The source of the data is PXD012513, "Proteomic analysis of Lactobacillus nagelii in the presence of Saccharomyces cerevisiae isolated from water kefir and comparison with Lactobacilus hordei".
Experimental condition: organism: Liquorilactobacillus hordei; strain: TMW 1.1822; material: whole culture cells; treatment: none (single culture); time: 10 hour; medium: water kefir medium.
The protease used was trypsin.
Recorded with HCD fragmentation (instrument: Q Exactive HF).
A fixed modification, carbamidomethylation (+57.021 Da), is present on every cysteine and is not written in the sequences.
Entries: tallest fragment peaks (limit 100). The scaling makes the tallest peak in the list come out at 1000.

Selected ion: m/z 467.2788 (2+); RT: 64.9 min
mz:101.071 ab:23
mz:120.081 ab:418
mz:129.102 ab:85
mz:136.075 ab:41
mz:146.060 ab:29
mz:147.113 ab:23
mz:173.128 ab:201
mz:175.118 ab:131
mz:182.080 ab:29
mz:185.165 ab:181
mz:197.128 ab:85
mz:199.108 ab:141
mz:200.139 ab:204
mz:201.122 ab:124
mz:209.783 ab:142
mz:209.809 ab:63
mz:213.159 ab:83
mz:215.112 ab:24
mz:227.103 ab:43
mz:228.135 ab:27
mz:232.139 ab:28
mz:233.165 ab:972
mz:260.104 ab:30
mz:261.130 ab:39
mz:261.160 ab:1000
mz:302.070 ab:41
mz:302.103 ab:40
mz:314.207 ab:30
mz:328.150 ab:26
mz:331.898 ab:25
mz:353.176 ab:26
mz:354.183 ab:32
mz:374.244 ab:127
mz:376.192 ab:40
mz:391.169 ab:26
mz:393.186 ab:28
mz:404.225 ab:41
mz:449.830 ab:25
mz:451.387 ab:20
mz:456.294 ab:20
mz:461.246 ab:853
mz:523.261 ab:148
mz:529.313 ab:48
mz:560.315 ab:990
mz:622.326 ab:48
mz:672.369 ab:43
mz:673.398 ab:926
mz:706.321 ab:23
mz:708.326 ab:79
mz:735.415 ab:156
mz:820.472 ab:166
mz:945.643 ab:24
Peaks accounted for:
mz,ion
120.081,immonium F
175.118,y1
185.165,IV-CO internal
213.159,IV internal
215.112,y2-NH3
228.135,VGA internal
232.139,y2
233.165,a2
261.160,b2
374.244,b3
404.225,y4
461.246,y5
560.315,y6
673.398,y7
820.472,y8
What it could be:
1) IFIVGATGR (confidence 0.99)
Molecular formula: C43H72N12O11; Error: -1.4 ppm; Matched intensity: 73%; Cleavages seen: 7 of 8; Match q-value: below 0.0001; Source protein: NAD-dependent dehydratase (BSQ49_10775, A0A3S6QRE1); Location: 3-11; Protein's organism: Liquorilactobacillus hordei; Residues the ladder does not order: A6-T7